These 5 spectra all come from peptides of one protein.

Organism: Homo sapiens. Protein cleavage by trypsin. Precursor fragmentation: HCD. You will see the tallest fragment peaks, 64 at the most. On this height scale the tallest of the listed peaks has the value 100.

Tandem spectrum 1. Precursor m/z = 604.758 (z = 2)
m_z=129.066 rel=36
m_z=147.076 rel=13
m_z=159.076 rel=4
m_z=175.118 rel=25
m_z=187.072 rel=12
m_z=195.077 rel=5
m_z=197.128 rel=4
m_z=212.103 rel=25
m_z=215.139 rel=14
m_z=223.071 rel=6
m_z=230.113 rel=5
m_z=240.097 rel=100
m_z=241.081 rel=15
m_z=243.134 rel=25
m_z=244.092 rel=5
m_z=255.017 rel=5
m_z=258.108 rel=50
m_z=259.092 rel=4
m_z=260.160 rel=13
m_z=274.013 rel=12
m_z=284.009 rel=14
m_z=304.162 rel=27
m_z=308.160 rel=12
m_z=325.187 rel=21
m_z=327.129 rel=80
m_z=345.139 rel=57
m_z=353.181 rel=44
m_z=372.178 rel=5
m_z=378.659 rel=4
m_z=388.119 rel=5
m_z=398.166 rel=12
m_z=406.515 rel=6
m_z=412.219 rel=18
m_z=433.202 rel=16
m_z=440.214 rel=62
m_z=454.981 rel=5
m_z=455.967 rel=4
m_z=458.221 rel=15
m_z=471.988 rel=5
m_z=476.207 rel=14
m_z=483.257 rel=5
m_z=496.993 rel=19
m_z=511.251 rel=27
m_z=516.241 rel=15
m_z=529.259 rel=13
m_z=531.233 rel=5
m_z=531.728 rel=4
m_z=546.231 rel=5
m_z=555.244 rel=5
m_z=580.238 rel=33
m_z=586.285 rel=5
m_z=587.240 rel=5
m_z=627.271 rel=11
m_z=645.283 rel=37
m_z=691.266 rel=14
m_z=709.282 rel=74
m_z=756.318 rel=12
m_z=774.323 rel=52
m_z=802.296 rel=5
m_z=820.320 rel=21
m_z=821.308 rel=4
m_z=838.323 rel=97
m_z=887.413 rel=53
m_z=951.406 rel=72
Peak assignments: 175.118 -> y1 | 304.162 -> y2 | 433.202 -> y3 | 580.238 -> y4 | 709.282 -> y5 | 838.323 -> y6 | 951.406 -> y7 | 476.207 -> y7++ | 258.108 -> b2 | 516.241 -> y4-CH4SO | 645.283 -> y5-CH4SO | 691.266 -> y5-H2O | 774.323 -> y6-CH4SO | 820.320 -> y6-H2O | 887.413 -> y7-CH4SO | 531.233 -> y8-H2O++ | 531.728 -> y8-NH3++ | 240.097 -> b2-H2O | 241.081 -> b2-NH3 | 353.181 -> b3-H2O | 230.113 -> a2 | 215.139 -> internal LE-CO | 243.134 -> internal LE | 259.092 -> internal EE | 372.178 -> internal LEE
What it could be:
1. EQLEEM(ox)EER | 99%

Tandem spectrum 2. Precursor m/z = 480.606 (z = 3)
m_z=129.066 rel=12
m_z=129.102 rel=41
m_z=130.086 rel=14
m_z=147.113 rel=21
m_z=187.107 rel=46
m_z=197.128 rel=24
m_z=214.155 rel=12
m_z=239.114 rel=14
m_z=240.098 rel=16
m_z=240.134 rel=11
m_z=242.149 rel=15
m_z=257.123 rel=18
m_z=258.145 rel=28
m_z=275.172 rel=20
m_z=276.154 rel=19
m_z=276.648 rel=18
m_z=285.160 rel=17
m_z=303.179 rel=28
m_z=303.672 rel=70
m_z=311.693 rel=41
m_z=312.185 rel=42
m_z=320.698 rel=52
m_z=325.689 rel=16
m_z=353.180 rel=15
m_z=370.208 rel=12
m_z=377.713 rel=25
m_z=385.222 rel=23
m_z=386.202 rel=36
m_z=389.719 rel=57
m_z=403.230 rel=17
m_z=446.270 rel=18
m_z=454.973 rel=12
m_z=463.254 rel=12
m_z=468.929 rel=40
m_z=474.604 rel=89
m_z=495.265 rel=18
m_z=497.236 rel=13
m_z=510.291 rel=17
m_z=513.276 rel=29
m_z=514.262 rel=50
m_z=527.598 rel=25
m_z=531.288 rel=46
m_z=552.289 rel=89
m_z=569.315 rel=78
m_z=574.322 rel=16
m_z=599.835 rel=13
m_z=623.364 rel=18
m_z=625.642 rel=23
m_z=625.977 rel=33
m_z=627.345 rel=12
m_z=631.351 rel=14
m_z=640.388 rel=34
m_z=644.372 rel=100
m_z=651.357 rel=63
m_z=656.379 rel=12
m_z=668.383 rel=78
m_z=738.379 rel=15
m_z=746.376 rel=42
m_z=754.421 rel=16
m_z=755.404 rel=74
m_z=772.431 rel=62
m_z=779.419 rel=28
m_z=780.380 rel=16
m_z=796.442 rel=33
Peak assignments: 147.113 -> y1 | 275.172 -> y2 | 403.230 -> y3 | 531.288 -> y4 | 644.372 -> y5 | 772.431 -> y6 | 599.835 -> y10++ | 656.379 -> y11++ | 242.149 -> b2 | 569.315 -> b5 | 285.160 -> b5++ | 668.383 -> b6 | 796.442 -> b7 | 129.102 -> y1-H2O | 130.086 -> y1-NH3 | 258.145 -> y2-NH3 | 385.222 -> y3-H2O | 386.202 -> y3-NH3 | 514.262 -> y4-NH3 | 627.345 -> y5-NH3 | 755.404 -> y6-NH3 | 513.276 -> y9-NH3++ | 495.265 -> b4-NH3 | 552.289 -> b5-NH3 | 276.154 -> b5-H2O++ | 276.648 -> b5-NH3++ | 651.357 -> b6-NH3 | 325.689 -> b6-H2O++ | 779.419 -> b7-NH3 | 389.719 -> b7-H2O++ | 510.291 -> b9-H2O++ | 574.322 -> b10-H2O++ | 214.155 -> a2 | 640.388 -> a6 | 474.604 -> p-H2O+++ | 257.123 -> internal QQ | 370.208 -> internal QLQ
What it could be:
1. QLRNGVQLQQQK | 99%

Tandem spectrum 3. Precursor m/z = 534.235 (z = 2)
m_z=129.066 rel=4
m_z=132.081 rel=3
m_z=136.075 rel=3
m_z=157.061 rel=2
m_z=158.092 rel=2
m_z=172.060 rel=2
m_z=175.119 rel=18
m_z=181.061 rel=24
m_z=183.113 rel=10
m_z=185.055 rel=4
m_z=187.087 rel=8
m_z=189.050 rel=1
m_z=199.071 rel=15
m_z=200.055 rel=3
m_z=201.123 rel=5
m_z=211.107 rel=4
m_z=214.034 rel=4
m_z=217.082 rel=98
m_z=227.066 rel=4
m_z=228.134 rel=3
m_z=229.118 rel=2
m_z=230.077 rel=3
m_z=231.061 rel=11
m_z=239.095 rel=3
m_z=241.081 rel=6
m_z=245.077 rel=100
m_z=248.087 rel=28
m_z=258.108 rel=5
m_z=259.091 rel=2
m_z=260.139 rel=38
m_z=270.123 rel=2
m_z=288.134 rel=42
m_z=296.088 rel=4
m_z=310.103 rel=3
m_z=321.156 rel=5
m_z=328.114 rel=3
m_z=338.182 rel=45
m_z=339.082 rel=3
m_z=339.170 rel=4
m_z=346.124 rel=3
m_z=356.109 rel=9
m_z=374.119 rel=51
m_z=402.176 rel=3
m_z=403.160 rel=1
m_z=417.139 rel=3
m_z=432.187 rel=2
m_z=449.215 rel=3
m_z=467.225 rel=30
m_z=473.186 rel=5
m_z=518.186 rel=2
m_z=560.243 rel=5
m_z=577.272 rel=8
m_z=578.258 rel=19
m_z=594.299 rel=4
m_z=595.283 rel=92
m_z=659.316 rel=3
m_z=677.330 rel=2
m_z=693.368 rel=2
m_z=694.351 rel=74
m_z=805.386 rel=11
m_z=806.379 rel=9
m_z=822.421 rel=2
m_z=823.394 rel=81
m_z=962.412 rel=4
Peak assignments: 175.119 -> y1 | 338.182 -> y2 | 467.225 -> y3 | 595.283 -> y4 | 694.351 -> y5 | 823.394 -> y6 | 245.077 -> b2 | 374.119 -> b3 | 473.186 -> b4 | 158.092 -> y1-NH3 | 321.156 -> y2-NH3 | 449.215 -> y3-H2O | 577.272 -> y4-H2O | 578.258 -> y4-NH3 | 677.330 -> y5-NH3 | 339.170 -> y5-NH3++ | 805.386 -> y6-H2O | 227.066 -> b2-H2O | 356.109 -> b3-H2O | 217.082 -> a2 | 346.124 -> a3 | 201.123 -> internal EV-CO | 211.107 -> internal EV-H2O | 228.134 -> internal VQ | 229.118 -> internal EV | 241.081 -> internal EE-H2O | 258.108 -> internal QQ(deam) | 259.091 -> internal EE | 136.075 -> imm. Y
What it could be:
1. DEEVQQ(deam)YR | 99%

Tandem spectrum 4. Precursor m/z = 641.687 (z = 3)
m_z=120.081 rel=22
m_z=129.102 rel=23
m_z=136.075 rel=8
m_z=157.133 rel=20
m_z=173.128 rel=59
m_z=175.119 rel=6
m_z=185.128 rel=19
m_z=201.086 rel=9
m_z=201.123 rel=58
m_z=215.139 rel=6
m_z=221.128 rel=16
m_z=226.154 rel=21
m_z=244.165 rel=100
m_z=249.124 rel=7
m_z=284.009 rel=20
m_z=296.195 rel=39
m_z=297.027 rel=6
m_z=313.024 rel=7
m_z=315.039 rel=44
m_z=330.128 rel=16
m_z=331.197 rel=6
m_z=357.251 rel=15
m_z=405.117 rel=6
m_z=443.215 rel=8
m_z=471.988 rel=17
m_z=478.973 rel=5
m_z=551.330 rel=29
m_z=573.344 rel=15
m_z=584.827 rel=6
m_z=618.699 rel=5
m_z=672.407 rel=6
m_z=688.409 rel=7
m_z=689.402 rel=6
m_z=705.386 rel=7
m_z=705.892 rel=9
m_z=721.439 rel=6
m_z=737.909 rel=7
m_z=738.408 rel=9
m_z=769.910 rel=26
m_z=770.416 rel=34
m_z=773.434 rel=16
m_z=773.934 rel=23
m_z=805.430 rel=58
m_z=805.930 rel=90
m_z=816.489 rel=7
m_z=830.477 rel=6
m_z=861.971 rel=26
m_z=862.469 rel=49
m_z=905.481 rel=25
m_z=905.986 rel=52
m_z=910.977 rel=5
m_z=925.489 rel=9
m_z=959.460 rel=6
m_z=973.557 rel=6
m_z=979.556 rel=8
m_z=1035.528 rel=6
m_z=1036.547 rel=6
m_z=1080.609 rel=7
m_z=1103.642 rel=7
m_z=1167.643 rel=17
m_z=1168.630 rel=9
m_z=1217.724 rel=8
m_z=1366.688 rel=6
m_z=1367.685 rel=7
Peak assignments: 244.165 -> y2 | 357.251 -> y3 | 688.409 -> y6 | 816.489 -> y7 | 979.556 -> y8 | 1080.609 -> y9 | 1167.643 -> y10 | 705.386 -> y12++ | 769.910 -> y13++ | 805.430 -> y14++ | 861.971 -> y15++ | 905.481 -> y16++ | 201.123 -> b2 | 129.102 -> y1-H2O | 226.154 -> y2-H2O | 1103.642 -> y10-CH4SO | 737.909 -> y13-CH4SO++ | 773.434 -> y14-CH4SO++ | 296.195 -> b3-H2O | 738.408 -> b7-H2O | 173.128 -> a2 | 330.128 -> internal AEE | 443.215 -> internal LAEE | 136.075 -> imm. Y | 705.892 -> y12++ isotope | 770.416 -> y13++ isotope | 773.934 -> y14-CH4SO++ isotope | 805.930 -> y14++ isotope | 862.469 -> y15++ isotope | 905.986 -> y16++ isotope
What it could be:
1. LSLAEELSTYKAM(ox)LLPK | 99%

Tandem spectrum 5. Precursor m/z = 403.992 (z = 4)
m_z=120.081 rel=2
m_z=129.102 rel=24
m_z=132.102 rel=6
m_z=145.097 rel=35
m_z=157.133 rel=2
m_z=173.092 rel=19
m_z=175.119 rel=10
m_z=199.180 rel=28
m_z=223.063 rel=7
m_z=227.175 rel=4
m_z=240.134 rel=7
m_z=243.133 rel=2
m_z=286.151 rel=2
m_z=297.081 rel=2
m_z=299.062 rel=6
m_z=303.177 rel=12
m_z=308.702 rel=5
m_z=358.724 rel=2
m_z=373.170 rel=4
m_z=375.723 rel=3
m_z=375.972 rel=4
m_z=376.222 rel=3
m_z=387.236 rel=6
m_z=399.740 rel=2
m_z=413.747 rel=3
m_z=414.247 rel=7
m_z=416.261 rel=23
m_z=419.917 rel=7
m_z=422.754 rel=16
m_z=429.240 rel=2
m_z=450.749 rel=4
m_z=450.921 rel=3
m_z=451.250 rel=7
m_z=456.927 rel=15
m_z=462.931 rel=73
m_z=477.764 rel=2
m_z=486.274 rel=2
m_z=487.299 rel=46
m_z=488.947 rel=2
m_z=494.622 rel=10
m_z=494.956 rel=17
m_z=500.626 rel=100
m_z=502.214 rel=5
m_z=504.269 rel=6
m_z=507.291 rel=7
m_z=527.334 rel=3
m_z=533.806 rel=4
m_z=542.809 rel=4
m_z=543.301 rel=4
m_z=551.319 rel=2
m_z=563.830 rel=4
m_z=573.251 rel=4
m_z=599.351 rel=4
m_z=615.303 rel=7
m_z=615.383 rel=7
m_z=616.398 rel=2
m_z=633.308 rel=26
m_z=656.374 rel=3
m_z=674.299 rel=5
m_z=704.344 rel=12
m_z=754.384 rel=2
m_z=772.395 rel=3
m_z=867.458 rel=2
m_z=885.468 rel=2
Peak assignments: 175.119 -> y1 | 303.177 -> y2 | 416.261 -> y3 | 487.299 -> y4 | 358.724 -> y6++ | 387.236 -> y7++ | 422.754 -> y8++ | 551.319 -> y10++ | 419.917 -> y11+++ | 462.931 -> y12+++ | 500.626 -> y13+++ | 375.723 -> y13++++ | 227.175 -> b2 | 563.830 -> b10++ | 376.222 -> b10+++ | 599.351 -> b11++ | 286.151 -> y2-NH3 | 413.747 -> y8-H2O++ | 542.809 -> y10-NH3++ | 199.180 -> a2 | 399.740 -> p-NH3++++ | 243.133 -> internal LE | 414.247 -> internal ERK | 375.972 -> y13++++ isotope
What it could be:
1. LLERKEAGTKALQR | 99%

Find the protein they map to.
Syncoilin (SYNC, Q9H7C4).

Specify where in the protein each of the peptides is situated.
LLERKEAGTKALQR (350-363), DEEVQQYR (404-411), EQLEEMEER (412-420), QLRNGVQLQQQK (423-434), LSLAEELSTYKAMLLPK (443-459).

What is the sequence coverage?
The protein has 482 residues and they cover 60 of them (12%).